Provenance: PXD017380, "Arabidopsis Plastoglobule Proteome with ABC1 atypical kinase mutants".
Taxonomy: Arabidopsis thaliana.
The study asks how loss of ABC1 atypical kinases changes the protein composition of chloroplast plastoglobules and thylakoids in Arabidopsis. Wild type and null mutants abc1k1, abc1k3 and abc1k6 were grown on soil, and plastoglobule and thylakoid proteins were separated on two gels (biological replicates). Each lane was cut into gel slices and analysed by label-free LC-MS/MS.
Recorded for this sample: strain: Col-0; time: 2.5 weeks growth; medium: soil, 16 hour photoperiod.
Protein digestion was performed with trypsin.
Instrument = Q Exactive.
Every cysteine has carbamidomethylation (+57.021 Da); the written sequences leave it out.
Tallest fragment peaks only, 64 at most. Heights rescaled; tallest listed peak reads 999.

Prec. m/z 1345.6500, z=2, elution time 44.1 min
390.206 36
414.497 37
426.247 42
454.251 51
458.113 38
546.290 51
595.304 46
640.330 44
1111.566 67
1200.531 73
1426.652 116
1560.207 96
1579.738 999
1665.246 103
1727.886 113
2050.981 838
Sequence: WPLGWPLGGFPGPQGPYYCAVGADK, 60%
Assigned peaks:
390.206 36 y4
414.497 37 unknown
426.247 42 unknown
454.251 51 b4
458.113 38 unknown
546.290 51 unknown
595.304 46 unknown
640.330 44 b5
1111.566 67 b10
1200.531 73 y11
1426.652 116 unknown
1560.207 96 unknown
1579.738 999 y15
1665.246 103 unknown
1727.886 113 unknown
2050.981 838 y20